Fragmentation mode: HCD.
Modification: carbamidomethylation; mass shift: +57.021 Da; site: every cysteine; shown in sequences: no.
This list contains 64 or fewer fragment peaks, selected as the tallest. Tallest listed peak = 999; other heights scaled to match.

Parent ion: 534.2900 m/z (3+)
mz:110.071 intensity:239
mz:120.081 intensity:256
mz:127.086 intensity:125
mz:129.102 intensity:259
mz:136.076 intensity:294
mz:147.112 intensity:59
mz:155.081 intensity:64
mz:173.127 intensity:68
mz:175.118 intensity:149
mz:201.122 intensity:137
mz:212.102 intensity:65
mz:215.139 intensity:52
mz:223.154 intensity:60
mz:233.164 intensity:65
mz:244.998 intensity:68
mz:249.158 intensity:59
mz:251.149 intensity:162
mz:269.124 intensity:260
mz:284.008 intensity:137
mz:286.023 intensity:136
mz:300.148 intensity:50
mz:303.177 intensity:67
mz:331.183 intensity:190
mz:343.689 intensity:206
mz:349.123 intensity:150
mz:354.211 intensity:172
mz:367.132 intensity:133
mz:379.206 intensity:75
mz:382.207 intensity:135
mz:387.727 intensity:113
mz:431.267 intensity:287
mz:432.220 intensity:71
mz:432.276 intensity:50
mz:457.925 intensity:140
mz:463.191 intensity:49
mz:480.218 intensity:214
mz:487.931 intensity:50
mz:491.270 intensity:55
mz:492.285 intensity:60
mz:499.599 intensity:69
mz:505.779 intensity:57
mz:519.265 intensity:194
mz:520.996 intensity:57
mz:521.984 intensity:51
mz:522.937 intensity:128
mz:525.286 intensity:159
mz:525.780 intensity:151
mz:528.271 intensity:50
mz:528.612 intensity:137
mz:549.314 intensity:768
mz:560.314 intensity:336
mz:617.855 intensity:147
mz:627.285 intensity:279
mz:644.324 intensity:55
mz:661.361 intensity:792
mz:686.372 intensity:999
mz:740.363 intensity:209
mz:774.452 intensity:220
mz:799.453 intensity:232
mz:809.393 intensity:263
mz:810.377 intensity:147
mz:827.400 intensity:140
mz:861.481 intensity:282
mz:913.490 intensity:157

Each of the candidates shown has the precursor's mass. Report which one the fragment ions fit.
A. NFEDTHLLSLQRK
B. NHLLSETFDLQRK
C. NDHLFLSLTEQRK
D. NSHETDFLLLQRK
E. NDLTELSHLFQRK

C
Per candidate, the matched b and y ions number 2 for A, 2 for B, 14 for C, 2 for D and 2 for E.

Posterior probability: 90%
Peak identities: 110.071 [imm(H)], 120.081 [imm(F)], 129.102 [y(1)-H2O], 147.112 [y(1)], 173.127 [internal-LS-CO], 201.122 [internal-LS], 215.139 [internal-LT], 223.154 [internal-HL-CO], 251.149 [internal-HL], 331.183 [y(5)++], 349.123 [b(3)-H2O], 367.132 [b(3)], 379.206 [y(6)-NH3++], 387.727 [y(6)++], 431.267 [y(3)], 457.925 [y(11)+++], 463.191 [b(4)-NH3], 480.218 [b(4)], 528.271 [precursor-H2O+++], 528.612 [precursor-NH3+++], 560.314 [y(4)], 617.855 [y(10)++], 627.285 [b(5)], 644.324 [y(5)-NH3], 661.361 [y(5)], 740.363 [b(6)], 774.452 [y(6)], 809.393 [b(7)-H2O], 810.377 [b(7)-NH3], 827.400 [b(7)], 861.481 [y(7)]